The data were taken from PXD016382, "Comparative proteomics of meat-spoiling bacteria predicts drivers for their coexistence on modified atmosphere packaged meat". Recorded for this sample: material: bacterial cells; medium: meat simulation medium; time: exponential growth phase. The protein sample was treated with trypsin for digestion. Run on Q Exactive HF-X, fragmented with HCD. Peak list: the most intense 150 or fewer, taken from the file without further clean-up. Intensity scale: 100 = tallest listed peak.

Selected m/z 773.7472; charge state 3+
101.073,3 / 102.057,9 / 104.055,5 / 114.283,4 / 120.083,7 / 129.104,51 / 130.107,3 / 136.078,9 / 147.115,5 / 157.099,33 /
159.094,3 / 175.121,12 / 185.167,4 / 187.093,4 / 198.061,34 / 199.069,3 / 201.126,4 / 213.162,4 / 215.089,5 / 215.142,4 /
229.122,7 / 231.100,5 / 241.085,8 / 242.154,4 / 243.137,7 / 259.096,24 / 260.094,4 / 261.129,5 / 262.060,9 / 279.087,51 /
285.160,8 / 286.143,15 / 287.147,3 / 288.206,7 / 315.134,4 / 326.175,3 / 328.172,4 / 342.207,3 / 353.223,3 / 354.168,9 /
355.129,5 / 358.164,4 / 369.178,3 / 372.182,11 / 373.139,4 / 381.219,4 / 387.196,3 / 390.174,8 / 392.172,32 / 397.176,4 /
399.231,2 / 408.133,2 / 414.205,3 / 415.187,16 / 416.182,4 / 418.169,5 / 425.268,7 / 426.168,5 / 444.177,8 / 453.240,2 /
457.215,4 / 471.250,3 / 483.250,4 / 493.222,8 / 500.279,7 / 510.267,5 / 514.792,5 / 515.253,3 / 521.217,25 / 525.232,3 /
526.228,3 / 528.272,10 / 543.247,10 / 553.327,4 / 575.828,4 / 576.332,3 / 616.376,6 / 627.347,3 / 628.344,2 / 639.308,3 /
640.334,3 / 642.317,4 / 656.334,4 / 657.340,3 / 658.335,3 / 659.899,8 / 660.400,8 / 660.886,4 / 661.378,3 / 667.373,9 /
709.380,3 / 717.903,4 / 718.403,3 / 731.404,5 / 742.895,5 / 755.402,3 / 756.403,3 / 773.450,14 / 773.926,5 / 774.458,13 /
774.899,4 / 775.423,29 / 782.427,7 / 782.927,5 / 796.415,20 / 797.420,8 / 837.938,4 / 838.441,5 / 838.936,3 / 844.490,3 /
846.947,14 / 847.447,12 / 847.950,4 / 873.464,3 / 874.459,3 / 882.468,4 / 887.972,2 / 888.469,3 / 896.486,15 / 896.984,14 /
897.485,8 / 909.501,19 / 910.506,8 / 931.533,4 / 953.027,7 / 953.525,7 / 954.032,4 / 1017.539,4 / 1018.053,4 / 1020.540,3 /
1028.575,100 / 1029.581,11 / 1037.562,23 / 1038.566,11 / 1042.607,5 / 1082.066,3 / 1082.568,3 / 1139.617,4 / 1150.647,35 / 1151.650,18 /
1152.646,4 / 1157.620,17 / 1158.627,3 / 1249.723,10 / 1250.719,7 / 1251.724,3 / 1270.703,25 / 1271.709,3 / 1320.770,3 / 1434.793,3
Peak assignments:
129.104	a2
1150.647	y9
157.099	b2
1037.562	y8
796.415	y6
909.501	y7
1151.650	y9 iso1
415.187	b4
896.486	y15++
286.143	b3
896.984	y15++ iso1
846.947	y14++
847.447	y14++ iso1
175.121	y1
1038.566	y8 iso1
372.182	EEL internal
528.272	b5
1249.723	y10
667.373	y5
354.168	EEL-H2O internal
102.057	imm E
910.506	y7 iso1
444.177	EENA internal
897.485	y15++ iso2
285.160	NAV internal
797.420	y6 iso1
953.525	y16++ iso1
500.279	a5
425.268	y3
288.206	y2
1250.719	y10 iso1
782.427	y13++
953.027	y16++
838.441	y14-NH3++
510.267	b5-H2O
355.129	EEN-H2O internal
782.927	y13++ iso1
1152.646	y9 iso2
1017.539	y17++
397.176	b4-H2O
847.950	y14++ iso2
575.828	y9++
717.903	y12++
358.164	VEE internal
373.139	EEN internal
954.032	y16++ iso2
660.886	y11++
837.938	y14-H2O++
315.134	ENA internal
553.327	y4
627.347	b6
576.332	y9++ iso1
1020.540	y8-NH3
471.250	VEEL internal
888.469	y15-NH3++ iso1
718.403	y12++ iso1
101.073	imm Q
1082.568	y18++ iso1
1434.793	y12
342.207	ELV internal
1082.066	y18++
414.205	ENAV internal
130.107	a2 iso1
287.147	b3 iso1
1251.724	y10 iso2
838.936	y14-NH3++ iso1
887.972	y15-NH3++
Peptide matches: {"GVEELVEENAVLQIENQHLR": 0.99}
Calculated mass: 2318.1866 Da; Mass error: +14.3 ppm; Matched intensity: 46%; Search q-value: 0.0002; From protein: Replication initiation control protein YabA (yabA, A0AAW9K5B2); Organism: Carnobacterium maltaromaticum; Precursor neutral mass: 2318.220 Da; Order not shown by the fragments: G1-V2